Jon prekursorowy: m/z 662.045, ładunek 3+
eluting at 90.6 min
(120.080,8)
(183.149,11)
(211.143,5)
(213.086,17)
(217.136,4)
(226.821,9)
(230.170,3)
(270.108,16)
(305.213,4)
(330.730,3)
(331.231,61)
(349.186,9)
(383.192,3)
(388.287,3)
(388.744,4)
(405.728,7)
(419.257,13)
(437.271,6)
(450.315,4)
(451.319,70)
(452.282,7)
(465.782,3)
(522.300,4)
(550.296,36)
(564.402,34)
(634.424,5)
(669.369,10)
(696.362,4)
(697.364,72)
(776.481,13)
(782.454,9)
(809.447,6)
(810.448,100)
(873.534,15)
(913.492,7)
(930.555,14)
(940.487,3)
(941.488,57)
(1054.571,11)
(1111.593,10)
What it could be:
- (+304.21)-NMFLMLGPDPLK(+304.21) - very strong, 99%
Mods: a TMTpro tag on the N-terminus and a TMTpro tag on K12
Formula: C79[13C]14H152N16[15N]4O22S2
Bond coverage: 11 of 11
Protein's organism: Bdellovibrio bacteriovorus
Residues the ladder does not order: none
Fragment annotation: 120.080 imm. F, 183.149 int. PL-CO, 211.143 int. PL, 213.086 int. PD, 270.108 int. GPD, 305.213 tag ion, 331.231 y3++, 383.192 int. LGPD, 388.744 y4++, 419.257 b1+, 437.271 y5++, 451.319 y1+, 465.782 y6++, 522.300 a2+, 550.296 b2+, 564.402 y2+, 669.369 a3+, 697.364 b3+, 776.481 y4+, 782.454 a4+, 810.448 b4+, 873.534 y5+, 913.492 a5+, 930.555 y6+, 941.488 b5+, 1054.571 b6+, 1111.593 b7+

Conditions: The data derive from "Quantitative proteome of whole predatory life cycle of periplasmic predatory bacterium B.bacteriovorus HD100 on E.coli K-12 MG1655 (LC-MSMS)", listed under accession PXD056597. Species: Bdellovibrio bacteriovorus HD100. Experimental condition: strain: HD100 and K-12 MG1655; material: cell pellet; genotype: wild type; medium: Ca/HEPES buffer. Digestion was done with trypsin. Measurements were performed with Orbitrap Fusion Lumos as the instrument.